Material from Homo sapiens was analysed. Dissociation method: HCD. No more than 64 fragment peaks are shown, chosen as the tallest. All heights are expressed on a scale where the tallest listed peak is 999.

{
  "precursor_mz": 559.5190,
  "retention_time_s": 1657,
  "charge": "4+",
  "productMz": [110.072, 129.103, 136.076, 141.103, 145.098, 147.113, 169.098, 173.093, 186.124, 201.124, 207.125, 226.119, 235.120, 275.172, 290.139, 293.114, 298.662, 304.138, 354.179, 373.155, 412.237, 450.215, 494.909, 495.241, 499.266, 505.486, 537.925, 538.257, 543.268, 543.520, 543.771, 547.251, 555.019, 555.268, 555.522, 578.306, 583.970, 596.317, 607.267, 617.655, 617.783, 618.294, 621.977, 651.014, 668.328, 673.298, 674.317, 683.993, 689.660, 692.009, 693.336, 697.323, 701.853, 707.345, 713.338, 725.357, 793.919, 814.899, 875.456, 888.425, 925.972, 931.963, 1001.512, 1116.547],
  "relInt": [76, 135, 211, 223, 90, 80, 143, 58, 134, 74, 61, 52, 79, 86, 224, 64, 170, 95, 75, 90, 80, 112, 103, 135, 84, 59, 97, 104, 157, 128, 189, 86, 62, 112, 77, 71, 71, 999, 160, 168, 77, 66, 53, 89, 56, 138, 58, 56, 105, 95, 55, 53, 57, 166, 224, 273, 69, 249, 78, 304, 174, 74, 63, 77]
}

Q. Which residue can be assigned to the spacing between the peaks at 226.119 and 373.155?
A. A residue mass of 147.035, that of methionine (M) with oxidation, matches the observed gap of 147.036.

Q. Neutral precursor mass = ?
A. Subtract 1.00728 from the m/z and multiply the result by 4: 2234.047 Da.

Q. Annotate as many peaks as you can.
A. y1 147.113 | y3 275.172 | y4 412.237 | y5 499.266 | y6 596.317 | y6^2 298.662 | y7 725.357 | y8 888.425 | y9 1001.512 | y10 1116.547 | y13^2 701.853 | y15^2 814.899 | y17^2 931.963 | y19^3 689.660 | y20^3 713.338 | b2 169.098 | b3 226.119 | b4 373.155 | b6 607.267 | b6^2 304.138 | b12^2 617.783 | b13^2 674.317 | b15^3 547.251 | y1-H2O 129.103 | y2-NH3 201.124 | y6-H2O 578.306 | y7-H2O 707.345 | y7-H2O^2 354.179 | y13-NH3^2 693.336 | b6-CH4SO 543.268 | a2 141.103 | parent-CH4SO^4 543.520 | parent-H2O^4 555.019 | parent-NH3^4 555.268 | GK internal 186.124 | PH-CO internal 207.125 | PH internal 235.120 | YE internal 293.114 | Imm-H 110.072 | Imm-Y 136.076 | parent-CH4SO^4 isotope 543.771 | parent-NH3^4 isotope 555.522

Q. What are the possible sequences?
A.
- PAGM[+15.9949]PHPETGKDLYEPSHGAK - 99%

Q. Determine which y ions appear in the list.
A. y1, y3, y4, y5, y6, y7, y8, y9, y10, y13, y15, y17, y19 and y20.

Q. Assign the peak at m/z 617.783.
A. What appears at m/z 617.783 is b12^2, namely the first 12 residues (PAGMPHPETGKD), charge 2+.

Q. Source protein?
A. Bifunctional 3'-phosphoadenosine 5'-phosphosulfate synthase 1 (PAPSS1, O43252), residues 524 to 544.